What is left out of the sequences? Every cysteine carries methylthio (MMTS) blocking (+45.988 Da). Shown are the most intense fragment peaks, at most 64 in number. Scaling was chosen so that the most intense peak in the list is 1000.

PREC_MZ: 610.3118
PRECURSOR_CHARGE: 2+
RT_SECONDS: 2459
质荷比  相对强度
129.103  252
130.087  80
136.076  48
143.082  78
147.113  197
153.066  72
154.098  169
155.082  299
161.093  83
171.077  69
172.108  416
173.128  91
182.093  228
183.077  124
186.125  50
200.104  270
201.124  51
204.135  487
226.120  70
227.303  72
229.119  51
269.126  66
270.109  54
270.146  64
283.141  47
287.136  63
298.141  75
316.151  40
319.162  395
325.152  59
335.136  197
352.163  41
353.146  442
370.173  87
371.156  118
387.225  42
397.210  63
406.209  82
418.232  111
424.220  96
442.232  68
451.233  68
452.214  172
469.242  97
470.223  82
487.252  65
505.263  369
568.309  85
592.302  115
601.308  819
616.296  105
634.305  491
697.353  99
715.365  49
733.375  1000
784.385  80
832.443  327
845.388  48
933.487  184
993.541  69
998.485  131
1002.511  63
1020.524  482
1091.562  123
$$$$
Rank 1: QASTVVESVDGK
Estimated probability: 0.99
Not ruled out: none close
Mods: none; Chemical formula: C50H86N14O21; Monoisotopic mass: 1218.6092 Da; Cleavages seen: 11 of 11; Observed mass: 1218.609 Da
Interpreted peaks: {"733.375": "y7", "601.308": "precursor-18^2+", "634.305": "y6", "204.135": "y2", "1020.524": "y10", "172.108": "a2", "319.162": "y3", "505.263": "y5", "832.443": "y8", "200.104": "b2", "129.103": "y1-18", "182.093": "b2-18", "147.113": "y1", "933.487": "y9", "998.485": "b10-18", "183.077": "b2-17", "1091.562": "y11", "371.156": "b4-17", "418.232": "y4", "616.296": "y6-18", "697.353": "b7-18", "469.242": "b5-18", "173.128": "TV-28 internal", "370.173": "b4-18", "568.309": "b6-18", "470.223": "b5-17", "784.385": "b8-18", "130.087": "y1-17", "298.141": "VES-18 internal", "269.126": "b3-18", "487.252": "b5", "1002.511": "y10-18", "287.136": "b3", "270.109": "b3-17", "229.119": "VE internal", "201.124": "TV internal", "186.125": "y2-18", "715.365": "b7", "387.225": "STVV internal", "316.151": "VES internal"}

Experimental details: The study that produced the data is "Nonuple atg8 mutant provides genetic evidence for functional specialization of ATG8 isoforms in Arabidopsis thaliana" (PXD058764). Sample origin: Arabidopsis thaliana. Sample conditions: strain: Col-0; material: seedlings, 7-day-old; extract: streptavidin pull-down of biotinylated proteins, on-bead trypsin digest. Peptides were produced with trypsin as the protease. Note that the data were acquired on Orbitrap Exploris 480 with HCD fragmentation.